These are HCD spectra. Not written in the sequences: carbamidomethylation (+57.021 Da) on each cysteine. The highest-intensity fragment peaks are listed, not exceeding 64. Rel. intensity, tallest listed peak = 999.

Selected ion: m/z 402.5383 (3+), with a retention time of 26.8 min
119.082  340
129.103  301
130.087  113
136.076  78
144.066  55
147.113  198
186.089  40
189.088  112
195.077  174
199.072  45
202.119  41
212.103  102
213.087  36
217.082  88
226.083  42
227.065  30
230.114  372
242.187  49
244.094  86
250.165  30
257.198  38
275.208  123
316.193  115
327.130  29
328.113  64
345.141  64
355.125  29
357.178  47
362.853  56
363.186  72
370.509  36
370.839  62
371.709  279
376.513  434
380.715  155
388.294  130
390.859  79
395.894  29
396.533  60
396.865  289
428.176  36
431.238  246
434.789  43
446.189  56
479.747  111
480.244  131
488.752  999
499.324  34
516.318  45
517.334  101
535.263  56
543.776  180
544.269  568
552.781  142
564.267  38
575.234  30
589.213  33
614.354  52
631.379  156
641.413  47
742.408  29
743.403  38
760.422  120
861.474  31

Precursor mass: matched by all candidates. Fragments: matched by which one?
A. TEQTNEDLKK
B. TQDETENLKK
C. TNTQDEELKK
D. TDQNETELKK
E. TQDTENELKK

Pick E, TQDTENELKK. Ion types: b and y; matched: 4 for A, 12 for B, 5 for C, 9 for D and 16 for E.

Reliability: 0.99
Fragment assignments:
| m/z | ion |
|---|---|
| 488.75 | y8²⁺ |
| 544.27 | y9-NH3²⁺ |
| 230.11 | b2 |
| 129.10 | y1-H2O |
| 396.87 | precursor-NH3³⁺ |
| 371.71 | y6-H2O²⁺ |
| 431.24 | y7²⁺ |
| 147.11 | y1 |
| 543.78 | y9-H2O²⁺ |
| 631.38 | y5 |
| 380.72 | y6²⁺ |
| 552.78 | y9²⁺ |
| 480.24 | y8-H2O²⁺ iso1 |
| 388.29 | y3 |
| 275.21 | y2 |
| 760.42 | y6 |
| 316.19 | y5²⁺ |
| 130.09 | y1-NH3 |
| 189.09 | internal DT-CO |
| 479.75 | y8-H2O²⁺ |
| 212.10 | b2-H2O |
| 517.33 | y4 |
| 217.08 | internal DT |
| 244.09 | internal QD |
| 328.11 | b3-NH3 |
| 345.14 | b3 |
| 396.53 | precursor-H2O³⁺ |
| 446.19 | b4 |
| 614.35 | y5-NH3 |
| 242.19 | internal LK |
| 357.18 | internal NEL |
| 199.07 | internal DT-H2O |
| 202.12 | a2 |
| 257.20 | y2-H2O |
| 213.09 | b2-NH3 |
| 428.18 | b4-H2O |
| 499.32 | y4-H2O |
| 861.47 | y7 |
| 575.23 | b5 |
| 250.17 | y4-H2O²⁺ |
| 742.41 | y6-H2O |
| 327.13 | b3-H2O |